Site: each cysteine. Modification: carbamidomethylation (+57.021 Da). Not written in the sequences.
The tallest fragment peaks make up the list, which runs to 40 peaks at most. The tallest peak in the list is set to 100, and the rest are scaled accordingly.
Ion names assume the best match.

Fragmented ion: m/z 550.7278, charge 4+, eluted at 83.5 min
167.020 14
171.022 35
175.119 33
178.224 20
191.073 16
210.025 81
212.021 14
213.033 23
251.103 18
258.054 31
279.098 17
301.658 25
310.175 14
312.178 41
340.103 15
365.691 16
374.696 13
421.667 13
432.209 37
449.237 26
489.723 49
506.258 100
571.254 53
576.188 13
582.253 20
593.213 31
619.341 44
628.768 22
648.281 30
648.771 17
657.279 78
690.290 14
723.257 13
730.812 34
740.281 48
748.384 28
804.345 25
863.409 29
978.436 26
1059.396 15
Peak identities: 175.119 is y1, 312.178 is y2, 449.237 is y3, 506.258 is y4, 619.341 is y5, 310.175 is y5²⁺, 748.384 is y6, 374.696 is y6²⁺, 863.409 is y7, 432.209 is y7²⁺, 978.436 is y8, 489.723 is y8²⁺, 571.254 is y9²⁺, 628.768 is y10²⁺, 657.279 is y11²⁺, 730.812 is y12²⁺, 804.345 is y13²⁺, 582.253 is y14³⁺, 648.281 is y16³⁺, 258.054 is b2, 593.213 is b5, 740.281 is b6, 1059.396 is b9, 301.658 is y5-NH3²⁺, 365.691 is y6-H2O²⁺, 648.771 is y11-NH3²⁺, 576.188 is b5-NH3, 723.257 is b6-NH3, 251.103 is int. DY-CO, 279.098 is int. DY
ID: CN[Ammonia-loss]PTHFFGDYDDELGHHR (75%)

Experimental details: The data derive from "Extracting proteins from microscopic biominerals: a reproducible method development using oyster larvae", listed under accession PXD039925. Sample from Magallana hongkongensis. The sample: material: larval shell; time: larva. Proteins were cut into peptides with trypsin. Measured on Orbitrap Fusion Lumos (HCD).